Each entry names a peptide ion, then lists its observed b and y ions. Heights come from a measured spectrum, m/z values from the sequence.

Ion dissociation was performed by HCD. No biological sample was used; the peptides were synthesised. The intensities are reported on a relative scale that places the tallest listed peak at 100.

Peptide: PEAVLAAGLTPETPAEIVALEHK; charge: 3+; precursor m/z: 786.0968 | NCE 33
147.113 7 y1
227.103 100 b2
284.172 26 y2
298.140 97 b3
299.171 2 y5++
397.208 50 b4
413.214 16 y3
505.287 4 y9++
510.292 34 b5
526.298 17 y4
553.814 41 y10++
581.329 46 b6
597.336 36 y5
604.338 19 y11++
652.366 22 b7
696.404 33 y6
709.388 59 b8
717.385 40 y13++
767.909 12 y14++
809.488 24 y7
822.472 23 b9
824.451 5 y15++
888.481 3 y17++
923.520 22 b10
938.531 22 y8
980.541 2 y19++
1009.568 15 y9
1106.620 92 y10
1149.615 3 b12
1207.668 22 y11
1250.663 3 b13
1336.711 10 y12
1433.763 56 y13
1534.811 5 y14

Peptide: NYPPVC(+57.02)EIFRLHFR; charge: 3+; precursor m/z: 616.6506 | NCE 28
175.119 1 y1
278.114 6 b2
375.166 3 b3
459.246 1 y3
494.796 1 y7++
559.317 1 y8++
572.330 1 y4
639.332 2 y9++
688.866 2 y10++
737.393 33 y11++
785.919 100 y12++
867.451 1 y13++

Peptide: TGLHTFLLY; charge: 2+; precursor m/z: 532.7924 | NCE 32
182.081 96 y1
295.165 22 y2
385.713 3 b7++
409.219 11 b4
482.269 2 y8++
510.267 15 b5
657.336 40 b6
770.420 100 b7
883.504 26 b8

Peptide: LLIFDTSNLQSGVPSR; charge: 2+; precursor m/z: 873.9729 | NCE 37
175.119 18 y1
227.175 100 b2
262.151 3 y2
340.259 10 b3
359.204 87 y3
458.272 6 y4
487.328 1 b4
515.294 14 y5
602.326 30 y6
703.403 1 b6
730.384 24 y7
843.468 15 y8
904.477 1 b8
957.511 16 y9
1017.562 1 b9
1044.543 23 y10
1145.591 34 y11
1260.618 31 y12
1407.686 36 y13
1485.795 1 b14
1520.770 9 y14
1633.854 1 y15

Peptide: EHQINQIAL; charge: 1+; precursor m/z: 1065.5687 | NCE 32
203.139 1 y2
267.109 48 b2
395.167 100 b3
508.251 31 b4
622.294 24 b5
750.353 45 b6
863.437 31 b7
934.474 13 b8
936.526 2 y8

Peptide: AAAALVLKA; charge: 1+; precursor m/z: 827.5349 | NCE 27
214.119 4 b3
218.150 7 y2
285.156 17 b4
331.234 10 y3
398.240 59 b5
430.302 10 y4
497.308 100 b6
543.386 5 y5
610.392 36 b7
614.424 4 y6
685.461 3 y7
738.487 7 b8
756.498 3 y8

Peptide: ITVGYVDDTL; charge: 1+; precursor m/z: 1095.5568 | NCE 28
215.139 30 b2
233.150 15 y2
314.207 10 b3
348.177 5 y3
371.229 52 b4
463.203 16 y4
534.292 100 b5
562.272 45 y5
633.361 51 b6
725.335 26 y6
748.388 32 b7
782.357 34 y7
863.415 70 b8
881.425 56 y8
964.462 40 b9
982.473 16 y9